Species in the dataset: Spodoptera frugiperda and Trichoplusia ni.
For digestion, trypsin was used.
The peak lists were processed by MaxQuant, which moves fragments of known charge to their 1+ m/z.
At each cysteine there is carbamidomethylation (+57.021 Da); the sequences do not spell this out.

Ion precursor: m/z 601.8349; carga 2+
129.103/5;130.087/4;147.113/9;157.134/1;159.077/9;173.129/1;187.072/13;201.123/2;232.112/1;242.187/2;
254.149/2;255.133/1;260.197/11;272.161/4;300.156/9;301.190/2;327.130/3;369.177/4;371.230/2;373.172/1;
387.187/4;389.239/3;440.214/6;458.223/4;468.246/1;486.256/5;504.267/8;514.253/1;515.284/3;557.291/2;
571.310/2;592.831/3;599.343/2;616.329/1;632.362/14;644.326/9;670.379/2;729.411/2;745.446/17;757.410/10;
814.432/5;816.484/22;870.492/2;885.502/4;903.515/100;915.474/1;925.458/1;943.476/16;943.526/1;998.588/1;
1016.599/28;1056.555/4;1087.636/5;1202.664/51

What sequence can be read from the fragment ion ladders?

Neutral mass 1201.655 Da (precursor m/z 601.8349, 2+).

y ions, from the C-terminus, starting at water plus a proton (19.018):
y1 147.113: +128.095 = K
y2 260.197: +113.084 = L/I
y3 389.239: +129.042 = E
y4 504.267: +115.028 = D
y5 632.362: +128.095 = K
y6 745.446: +113.084 = L/I
y7 816.484: +71.038 = A
y8 903.515: +87.031 = S
y9 1016.599: +113.084 = L/I
y10 1087.636: +71.037 = A
Whole peptide (MH+) minus the last y ion: 115.03 = D

The b-ion series, read from the N-terminus, with a start of 1.007 (one proton):
b(n) 187.072: +186.065 = maybe W, or A + D, or E + G; order not shown
b(n) 300.156: +113.084 = L/I
b(n) 387.187: +87.031 = S
b(n) 458.223: +71.036 = A
b(n) 571.310: +113.087 = L/I
b(n) 814.432: +243.122 = maybe D + K, or R + S; order not shown
b(n) 943.476: +129.044 = E
b(n) 1056.555: +113.079 = L/I
(MH+ - H2O) less the final b ion: 128.10 = K

Match = DAISAIKDEIK, mass (calc.) = 1201.655 Da. Note that the steps do not separate L from I.

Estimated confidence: 0.99
Fragment assignments:
- 129.103: y1-H2O
- 130.087: y1-NH3
- 147.113: y1
- 159.077: a2
- 173.129: internal IS-CO
- 187.072: b2
- 201.123: internal IS
- 242.187: y2-H2O
- 260.197: y2
- 272.161: a3
- 300.156: b3
- 369.177: b4-H2O
- 371.230: y3-H2O
- 373.172: internal KDE
- 387.187: b4
- 389.239: y3
- 440.214: b5-H2O
- 458.223: b5
- 486.256: y4-H2O
- 504.267: y4
- 571.310: b6
- 592.831: prec-H2O++
- 632.362: y5
- 745.446: y6
- 814.432: b8
- 816.484: y7
- 885.502: y8-H2O
- 903.515: y8
- 915.474: a9
- 925.458: b9-H2O
- 943.476: b9
- 998.588: y9-H2O
- 1016.599: y9
- 1056.555: b10
- 1087.636: y10
- 1202.664: prec